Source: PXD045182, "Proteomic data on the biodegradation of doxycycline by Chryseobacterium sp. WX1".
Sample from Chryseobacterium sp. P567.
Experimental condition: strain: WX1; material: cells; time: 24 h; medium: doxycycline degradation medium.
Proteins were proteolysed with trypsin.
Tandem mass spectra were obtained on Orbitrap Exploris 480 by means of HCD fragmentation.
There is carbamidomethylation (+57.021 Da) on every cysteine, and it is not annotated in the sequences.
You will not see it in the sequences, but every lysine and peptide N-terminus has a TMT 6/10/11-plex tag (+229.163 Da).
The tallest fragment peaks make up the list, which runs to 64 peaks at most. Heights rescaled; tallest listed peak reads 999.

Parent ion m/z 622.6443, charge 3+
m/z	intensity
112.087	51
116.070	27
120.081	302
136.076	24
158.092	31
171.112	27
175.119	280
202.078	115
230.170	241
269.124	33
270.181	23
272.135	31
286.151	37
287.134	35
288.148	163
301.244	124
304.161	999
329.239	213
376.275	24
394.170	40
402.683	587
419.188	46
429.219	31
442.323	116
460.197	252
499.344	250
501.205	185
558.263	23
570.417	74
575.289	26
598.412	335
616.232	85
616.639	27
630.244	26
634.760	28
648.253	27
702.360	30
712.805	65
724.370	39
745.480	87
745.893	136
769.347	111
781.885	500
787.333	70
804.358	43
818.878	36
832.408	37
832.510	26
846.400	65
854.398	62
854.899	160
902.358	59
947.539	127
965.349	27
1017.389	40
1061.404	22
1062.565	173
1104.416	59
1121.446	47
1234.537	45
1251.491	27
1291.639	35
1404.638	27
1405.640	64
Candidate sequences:
- VIGVFSDDGGDRDER (very strong, 99%)
Modifications: only the fixed ones; Theoretical neutral mass: 1864.9118 Da; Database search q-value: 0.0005; From protein: ABC transporter permease (EG352_10475, A0A1Z3W3Y0); Neutral mass: 1864.911 Da; Order taken from the database: G9-D11
Annotated peaks:
112.087	51	imm(R-NH3)
116.070	27	unknown
120.081	302	imm(F)
136.076	24	unknown
158.092	31	y1-NH3
171.112	27	internal IG
175.119	280	y1
202.078	115	unknown
230.170	241	tag ion
269.124	33	unknown
270.181	23	internal IGV
272.135	31	internal DR
286.151	37	y2-H2O
287.134	35	y2-NH3
288.148	163	y4²⁺
301.244	124	a1
304.161	999	y2
329.239	213	b1
376.275	24	unknown
394.170	40	y7-NH3²⁺
402.683	587	y7²⁺
419.188	46	y3
429.219	31	unknown
442.323	116	b2
460.197	252	y8²⁺
499.344	250	b3
501.205	185	unknown
558.263	23	y4-NH3
570.417	74	a4
575.289	26	y4
598.412	335	b4
616.232	85	unknown
616.639	27	parent-H2O³⁺
630.244	26	unknown
634.760	28	y11²⁺
648.253	27	unknown
702.360	30	unknown
712.805	65	y13²⁺
724.370	39	b12²⁺
745.480	87	b5
745.893	136	unknown
769.347	111	y14²⁺
781.885	500	b13²⁺
787.333	70	y7-NH3
804.358	43	y7
818.878	36	unknown
832.408	37	unknown
832.510	26	b6
846.400	65	b14²⁺
854.398	62	unknown
854.899	160	unknown
902.358	59	y8-NH3
947.539	127	b7
965.349	27	unknown
1017.389	40	y9-NH3
1061.404	22	unknown
1062.565	173	b8
1104.416	59	y10-NH3
1121.446	47	y10
1234.537	45	unknown
1251.491	27	y11-NH3
1291.639	35	b11
1404.638	27	unknown
1405.640	64	unknown